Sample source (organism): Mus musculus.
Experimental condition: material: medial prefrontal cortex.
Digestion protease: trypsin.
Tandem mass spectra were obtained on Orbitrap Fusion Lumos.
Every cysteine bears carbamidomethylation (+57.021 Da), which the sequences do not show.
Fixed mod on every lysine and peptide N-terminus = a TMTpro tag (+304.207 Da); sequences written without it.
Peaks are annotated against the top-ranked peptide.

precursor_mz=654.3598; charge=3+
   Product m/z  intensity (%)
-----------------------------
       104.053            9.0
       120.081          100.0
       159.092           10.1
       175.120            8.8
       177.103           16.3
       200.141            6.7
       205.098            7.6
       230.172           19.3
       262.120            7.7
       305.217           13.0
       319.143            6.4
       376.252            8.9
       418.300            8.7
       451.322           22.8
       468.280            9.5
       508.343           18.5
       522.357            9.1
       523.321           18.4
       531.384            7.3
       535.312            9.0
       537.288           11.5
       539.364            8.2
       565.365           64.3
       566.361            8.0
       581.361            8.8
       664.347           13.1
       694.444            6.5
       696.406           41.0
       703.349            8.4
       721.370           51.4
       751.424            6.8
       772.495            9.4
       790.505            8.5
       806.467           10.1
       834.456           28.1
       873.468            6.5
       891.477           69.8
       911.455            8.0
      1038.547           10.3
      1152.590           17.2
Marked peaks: immonium M at 104.05; immonium F at 120.08; int. GF-CO at 177.10; int. GF at 205.10; int. FN at 262.12; tag ion at 305.22; int. GFN at 319.14; y1 at 451.32; y2 at 508.34; b2 at 535.31; y3 at 565.37; b3 at 664.35; y4 at 696.41; b4 at 721.37; b5 at 834.46; b6-H2O at 873.47; b6 at 891.48; b7 at 1038.55; b8 at 1152.59
Interpretation: TEEGLGFNIMGGK
ID confidence: probable
Mods: only the fixed ones
Elemental formula: C74[13C]14H143N17[15N]4O26S
Intensity explained: 72%
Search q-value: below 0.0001
Species: Mus musculus
Measured neutral mass: 1960.058 Da
Order taken from the database: T1-E2